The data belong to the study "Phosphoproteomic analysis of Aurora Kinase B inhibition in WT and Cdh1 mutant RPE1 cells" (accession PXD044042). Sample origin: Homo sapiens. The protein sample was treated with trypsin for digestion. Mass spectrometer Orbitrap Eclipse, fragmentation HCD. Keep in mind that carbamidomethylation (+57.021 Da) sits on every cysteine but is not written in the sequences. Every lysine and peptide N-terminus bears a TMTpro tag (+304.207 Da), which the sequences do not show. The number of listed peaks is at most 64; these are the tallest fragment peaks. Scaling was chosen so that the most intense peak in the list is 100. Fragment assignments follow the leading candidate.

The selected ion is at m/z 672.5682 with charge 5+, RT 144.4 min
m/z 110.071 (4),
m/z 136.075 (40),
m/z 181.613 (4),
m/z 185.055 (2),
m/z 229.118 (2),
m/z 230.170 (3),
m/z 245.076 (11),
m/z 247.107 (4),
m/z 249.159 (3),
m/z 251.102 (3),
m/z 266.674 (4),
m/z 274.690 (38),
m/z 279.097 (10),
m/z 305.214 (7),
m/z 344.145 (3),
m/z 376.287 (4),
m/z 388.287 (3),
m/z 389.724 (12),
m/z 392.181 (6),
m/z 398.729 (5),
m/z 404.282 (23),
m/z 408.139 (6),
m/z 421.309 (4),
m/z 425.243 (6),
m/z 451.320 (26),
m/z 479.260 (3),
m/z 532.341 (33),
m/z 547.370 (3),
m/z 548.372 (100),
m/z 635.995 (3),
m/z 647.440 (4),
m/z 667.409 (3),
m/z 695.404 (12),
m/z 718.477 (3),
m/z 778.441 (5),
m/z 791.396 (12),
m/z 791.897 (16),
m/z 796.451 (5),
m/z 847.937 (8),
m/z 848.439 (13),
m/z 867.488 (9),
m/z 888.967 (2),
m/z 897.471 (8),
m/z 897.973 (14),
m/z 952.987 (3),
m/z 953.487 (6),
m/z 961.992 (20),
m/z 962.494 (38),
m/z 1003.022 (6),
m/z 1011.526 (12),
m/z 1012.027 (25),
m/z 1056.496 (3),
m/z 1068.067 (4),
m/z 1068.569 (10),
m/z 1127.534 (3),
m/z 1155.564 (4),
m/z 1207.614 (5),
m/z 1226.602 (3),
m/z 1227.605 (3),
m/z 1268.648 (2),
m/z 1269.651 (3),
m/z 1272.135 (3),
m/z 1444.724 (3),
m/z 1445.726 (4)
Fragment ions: imm. H 110.071; imm. Y 136.075; int VE 229.118; int DE 245.076; int YD-CO 251.102; y2++ 274.690; int YD 279.097; tag ion 305.214; int DEV 344.145; a1+ 376.287; int LYD 392.181; b1+ 404.282; int YDE 408.139; y1+ 451.320; int HLVE 479.260; b2+ 532.341; y2+ 548.372; y3+ 647.440; a3+ 667.409; b3+ 695.404; y4+ 718.477; b4-H2O+ 778.441; b11++ 791.396; b11++ 13C 791.897; b4+ 796.451; b12++ 847.937; b12++ 13C 848.439; b5+ 867.488; b13-NH3++ 888.967; b13++ 897.471; b13++ 13C 897.973; b14-H2O++ 952.987; b14-NH3++ 953.487; b14++ 961.992; b14++ 13C 962.494; b15-NH3++ 1003.022; b15++ 1011.526; b15++ 13C 1012.027; b16++ 1068.067; b16++ 13C 1068.569; b10+ 1444.724; b10+ 13C 1445.726
Peptide call: VQYTAYEEGVHLVEVLYDEVAVPK [high]
Modifications: only the fixed ones
Formula: C143[13C]14H242N30[15N]4O46
Calculated monoisotopic mass: 3357.7994 Da
Precursor error: +1.6 ppm
Backbone bonds with an ion: 16 of 23
Protein match: Filamin-C (FLNC, Q14315)
Position in protein: 1314-1337
Protein's organism: Homo sapiens
Measured neutral mass: 3357.805 Da